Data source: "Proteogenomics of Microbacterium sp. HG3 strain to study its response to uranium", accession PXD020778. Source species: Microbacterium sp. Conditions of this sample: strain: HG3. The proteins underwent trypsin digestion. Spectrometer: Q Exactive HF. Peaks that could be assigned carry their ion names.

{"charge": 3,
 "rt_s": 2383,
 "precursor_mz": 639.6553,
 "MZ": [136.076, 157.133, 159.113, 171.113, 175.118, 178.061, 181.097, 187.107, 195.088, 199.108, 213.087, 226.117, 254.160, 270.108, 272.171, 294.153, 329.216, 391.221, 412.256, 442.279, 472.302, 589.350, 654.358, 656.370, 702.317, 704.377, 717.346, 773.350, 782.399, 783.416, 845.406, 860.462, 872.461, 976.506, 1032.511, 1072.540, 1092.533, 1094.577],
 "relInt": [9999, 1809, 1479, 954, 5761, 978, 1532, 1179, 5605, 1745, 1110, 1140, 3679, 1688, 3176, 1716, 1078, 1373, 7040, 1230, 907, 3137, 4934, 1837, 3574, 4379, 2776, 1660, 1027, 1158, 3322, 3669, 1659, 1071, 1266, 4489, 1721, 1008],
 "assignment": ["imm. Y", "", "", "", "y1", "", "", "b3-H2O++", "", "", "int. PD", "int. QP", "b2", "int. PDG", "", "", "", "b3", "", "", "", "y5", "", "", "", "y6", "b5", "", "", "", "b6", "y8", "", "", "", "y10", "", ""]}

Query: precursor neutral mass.
A neutral mass of 1915.944 Da follows from (m/z − 1.00728) × 3.

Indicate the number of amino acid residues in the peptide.
16 residues.

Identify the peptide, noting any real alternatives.
RPHYYQPDGVDAIVMR - 99%
Probable co-eluting peptide: GVHLVGPADGELAGGDSGPGR [z=3] - b3 294.153, y8 702.317, y9 773.350, b11 1032.511